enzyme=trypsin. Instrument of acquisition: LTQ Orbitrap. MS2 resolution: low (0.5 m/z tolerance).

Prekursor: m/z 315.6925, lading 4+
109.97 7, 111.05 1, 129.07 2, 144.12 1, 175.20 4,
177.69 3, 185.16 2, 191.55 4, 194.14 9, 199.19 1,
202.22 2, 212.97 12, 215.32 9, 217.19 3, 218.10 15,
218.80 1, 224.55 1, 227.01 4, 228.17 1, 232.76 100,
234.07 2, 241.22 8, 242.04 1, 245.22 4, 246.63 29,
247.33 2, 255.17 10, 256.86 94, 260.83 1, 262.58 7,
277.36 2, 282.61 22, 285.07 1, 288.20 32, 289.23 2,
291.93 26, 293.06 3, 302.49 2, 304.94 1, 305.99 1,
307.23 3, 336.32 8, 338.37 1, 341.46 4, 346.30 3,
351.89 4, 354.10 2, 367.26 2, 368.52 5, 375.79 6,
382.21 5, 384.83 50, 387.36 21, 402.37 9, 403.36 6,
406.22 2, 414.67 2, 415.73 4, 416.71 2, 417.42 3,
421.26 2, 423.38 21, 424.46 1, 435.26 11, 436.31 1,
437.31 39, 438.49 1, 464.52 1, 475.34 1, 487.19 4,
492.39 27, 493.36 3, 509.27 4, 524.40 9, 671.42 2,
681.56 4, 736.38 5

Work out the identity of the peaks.
- 175.20: y1+
- 194.14: y3++
- 246.63: b4++ or b6+++
- 256.86: y6+++
- 288.20: y2+
- 291.93: b7+++
- 336.32: y5++
- 384.83: y6++
- 387.36: y3+
- 437.31: b7++
- 492.39: b4+
- 493.36: b4+ isotope
- 524.40: y4+
- 736.38: b6+

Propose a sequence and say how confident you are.
VRVHPFHVLR
Posterior probability: 99%

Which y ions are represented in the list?
y1, y2, y3, y4, y5 and y6.

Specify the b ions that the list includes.
b4, b6 and b7.

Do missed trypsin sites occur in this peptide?
1, located after R2.